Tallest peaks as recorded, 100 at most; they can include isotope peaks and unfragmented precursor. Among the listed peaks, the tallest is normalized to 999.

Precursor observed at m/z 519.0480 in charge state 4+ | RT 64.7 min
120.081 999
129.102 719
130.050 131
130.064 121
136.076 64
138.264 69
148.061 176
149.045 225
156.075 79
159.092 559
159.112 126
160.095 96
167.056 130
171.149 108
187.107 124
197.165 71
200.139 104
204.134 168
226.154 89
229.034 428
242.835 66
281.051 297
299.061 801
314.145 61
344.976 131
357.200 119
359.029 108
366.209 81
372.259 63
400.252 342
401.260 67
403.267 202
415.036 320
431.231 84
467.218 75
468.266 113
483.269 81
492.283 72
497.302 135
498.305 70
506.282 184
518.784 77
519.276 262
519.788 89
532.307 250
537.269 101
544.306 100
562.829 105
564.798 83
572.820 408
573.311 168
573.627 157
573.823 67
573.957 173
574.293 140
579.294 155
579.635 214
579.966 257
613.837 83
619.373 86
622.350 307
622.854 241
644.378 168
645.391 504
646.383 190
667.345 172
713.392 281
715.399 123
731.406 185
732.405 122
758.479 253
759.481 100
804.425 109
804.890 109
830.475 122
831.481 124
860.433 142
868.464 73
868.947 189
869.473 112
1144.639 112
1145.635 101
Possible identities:
  KASIPFSVVGSNQLIEAKGK (0.99)
PTMs: none | Chemical formula: C93H157N25O28 | Intensity explained: 46% | Bond coverage: 13 of 19 | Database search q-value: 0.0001 | Taxon: Homo sapiens | Neutral mass: 2072.163 Da | Order not shown by the fragments: K1-A2, S3-I4, S11-Q13, A17-K18, G19-K20
Ions assigned:
120.081 immonium F
129.102 y(1)-H2O
187.107 y(2)-NH3
200.139 b(2)
204.134 y(2)
357.200 b(7)-H2O++
366.209 b(7)++
372.259 a(4)
400.252 b(4)
403.267 y(4)
431.231 internal PFSV
492.283 y(9)-NH3++
497.302 b(5)
498.305 b(5) M+1
532.307 y(5)
544.306 y(10)++
572.820 y(11)++
613.837 y(12)-NH3++
622.350 y(12)++
622.854 y(12)++ M+1
644.378 b(6)
645.391 y(6)
713.392 b(7)-H2O
715.399 y(14)++
731.406 b(7)
732.405 b(7) M+1
758.479 y(7)
759.481 y(7) M+1
830.475 b(8)
831.481 b(8) M+1
1144.639 y(11)
1145.635 y(11) M+1

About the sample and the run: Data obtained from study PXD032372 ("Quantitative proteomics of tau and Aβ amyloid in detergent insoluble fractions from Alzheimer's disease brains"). The sample was obtained from Homo sapiens. Sample details: material: frontal cortex; clinical group: Alzheimer's disease. Proteins were digested with Lys-N. Peptides were fragmented with HCD and the spectra were recorded on Orbitrap Eclipse.